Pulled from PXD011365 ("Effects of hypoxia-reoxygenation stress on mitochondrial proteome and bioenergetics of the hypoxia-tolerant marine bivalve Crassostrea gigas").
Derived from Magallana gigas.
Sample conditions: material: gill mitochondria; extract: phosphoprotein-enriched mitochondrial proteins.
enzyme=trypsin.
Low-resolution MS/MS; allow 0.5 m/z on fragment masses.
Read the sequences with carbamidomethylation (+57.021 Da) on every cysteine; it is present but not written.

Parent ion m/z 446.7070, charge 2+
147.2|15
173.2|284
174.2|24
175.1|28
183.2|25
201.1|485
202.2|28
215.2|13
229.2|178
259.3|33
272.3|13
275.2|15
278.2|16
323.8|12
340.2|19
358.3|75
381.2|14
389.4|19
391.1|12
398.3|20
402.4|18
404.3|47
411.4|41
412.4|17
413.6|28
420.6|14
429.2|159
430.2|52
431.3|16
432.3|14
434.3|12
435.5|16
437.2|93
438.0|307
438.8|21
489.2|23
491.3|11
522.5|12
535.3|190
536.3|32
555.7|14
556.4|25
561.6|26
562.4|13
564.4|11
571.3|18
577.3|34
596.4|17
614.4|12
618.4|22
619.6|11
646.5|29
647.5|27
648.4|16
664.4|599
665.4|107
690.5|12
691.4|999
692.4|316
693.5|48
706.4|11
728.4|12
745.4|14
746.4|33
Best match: DLEMEQK 0.99
Modifications: none | Chemical formula: C36H61N9O15S | Error: -1.5 ppm | Explained intensity: 44% | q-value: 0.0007 | Observed mass: 891.399 Da | Residues the ladder does not order: D1-L2
Assigned peaks: a2 at 201.1, b2 at 229.2, b3 at 358.3, y3 at 404.3, parent-H2O++ at 438.0, b4 at 489.2, y4 at 535.3, y4 isotope at 536.3, b5 at 618.4, b5 isotope at 619.6, y5-H2O at 646.5, y5 at 664.4, y5 isotope at 665.4, b6 at 746.4